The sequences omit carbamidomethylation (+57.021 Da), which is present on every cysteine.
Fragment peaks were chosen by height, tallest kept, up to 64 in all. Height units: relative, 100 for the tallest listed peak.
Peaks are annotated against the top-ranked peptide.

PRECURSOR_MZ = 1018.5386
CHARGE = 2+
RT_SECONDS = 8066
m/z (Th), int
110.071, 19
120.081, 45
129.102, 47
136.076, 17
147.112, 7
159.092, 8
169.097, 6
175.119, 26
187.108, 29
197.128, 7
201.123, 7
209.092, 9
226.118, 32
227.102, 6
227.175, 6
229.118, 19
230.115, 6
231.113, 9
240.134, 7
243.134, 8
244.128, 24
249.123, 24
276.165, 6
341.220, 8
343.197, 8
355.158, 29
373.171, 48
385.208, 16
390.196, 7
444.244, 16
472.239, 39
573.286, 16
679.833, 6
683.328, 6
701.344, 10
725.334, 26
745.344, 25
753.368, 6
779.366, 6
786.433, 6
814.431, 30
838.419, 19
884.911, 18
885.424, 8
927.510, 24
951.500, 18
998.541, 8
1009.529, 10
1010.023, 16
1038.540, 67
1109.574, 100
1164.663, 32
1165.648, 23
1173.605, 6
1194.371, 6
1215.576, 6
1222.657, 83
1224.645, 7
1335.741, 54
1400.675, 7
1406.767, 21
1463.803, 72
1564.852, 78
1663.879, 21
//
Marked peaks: y1 +R (175.119), y5 (725.334), y6 +I (838.419), y7 +L (951.500), y8 +S (1038.540), y9 +A (1109.574), y10 +I (1222.657), y11 +L (1335.741), y12 +A (1406.767), y13 +G (1463.803), y14 +T (1564.852), b2 +DK (244.128), b3 +E (373.171), b4 +V (472.239), b5 +T (573.286), b7 +GA (701.344), b8 +L (814.431), b9 +I (927.510), b10 +A (998.541), b2-H2O (226.118), b2-NH3 (227.102), b3-H2O (355.158), b7-H2O (683.328), a4 (444.244), a8 (786.433), precursor-H2O 2+ (1009.529), precursor-NH3 2+ (1010.023), internal VT (201.123), internal LI (227.175), internal EV (229.118), internal TGA (230.115), internal LIN (341.220), internal TGAL (343.197), immonium Y (136.076)
Proposed sequence: DKEVTGALIASLINCYIR (90%)
Modifications: only the fixed ones
Mass error: -7.1 ppm
Cleavages seen: 13 of 17
Species: Mus musculus
Observed mass: 2035.063 Da
Residues the ladder does not order: D1-K2, N14-I17

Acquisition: Sample source (organism): Mus musculus. The sample: strain: E14 embryonic stem cells; material: nuclear extract; genotype: endogenous N-terminal FLAG-HA-tagged Kat6b; treatment: FLAG affinity purification, bait KAT6B; extract: anti-FLAG pull-down eluate, in-gel trypsin digest. The digestion used trypsin. Data were collected with HCD fragmentation on Orbitrap Fusion Lumos.